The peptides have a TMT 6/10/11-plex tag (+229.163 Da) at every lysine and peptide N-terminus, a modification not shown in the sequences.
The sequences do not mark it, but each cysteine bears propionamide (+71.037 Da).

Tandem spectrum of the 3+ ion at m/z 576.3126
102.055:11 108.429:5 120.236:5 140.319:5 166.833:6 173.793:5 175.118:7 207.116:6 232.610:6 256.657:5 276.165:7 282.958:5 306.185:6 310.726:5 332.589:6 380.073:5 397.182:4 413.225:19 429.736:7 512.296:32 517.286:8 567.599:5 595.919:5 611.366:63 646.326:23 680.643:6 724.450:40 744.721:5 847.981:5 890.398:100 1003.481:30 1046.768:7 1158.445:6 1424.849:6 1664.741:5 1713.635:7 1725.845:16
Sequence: EASEEDLLVVHTR, 0.99
Calculated mass: 1725.9100 Da; Error: +3.4 ppm; Share of listed intensity explained: 71%; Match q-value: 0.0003; From protein: Histone deacetylase 11 (Hdac11, Q91WA3); Residues: 65-77; Protein's organism: Mus musculus; Observed mass: 1725.916 Da; Order taken from the database: E1-S3, E5-D6
Explained peaks: {"890.40": "b6+", "611.37": "y5+", "724.45": "y6+", "512.30": "y4+", "1003.48": "b7+", "646.33": "b4+", "413.23": "y3+", "102.06": "imm E", "517.29": "b3+", "276.17": "y2+", "175.12": "y1+", "207.12": "y3++", "306.19": "y5++"}

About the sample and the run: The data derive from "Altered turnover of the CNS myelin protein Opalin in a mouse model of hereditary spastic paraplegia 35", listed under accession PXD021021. Sample from Mus musculus. Sample details: material: brain myelin; mixed conditions: wild type and FA2H knockout at 6, 13 and 17 months. The enzyme used for digestion was trypsin. The experiment used LTQ Orbitrap Velos as its mass spectrometer. These are deconvoluted peaks, so an ion of higher charge, the precursor included, can appear at its 1+ m/z.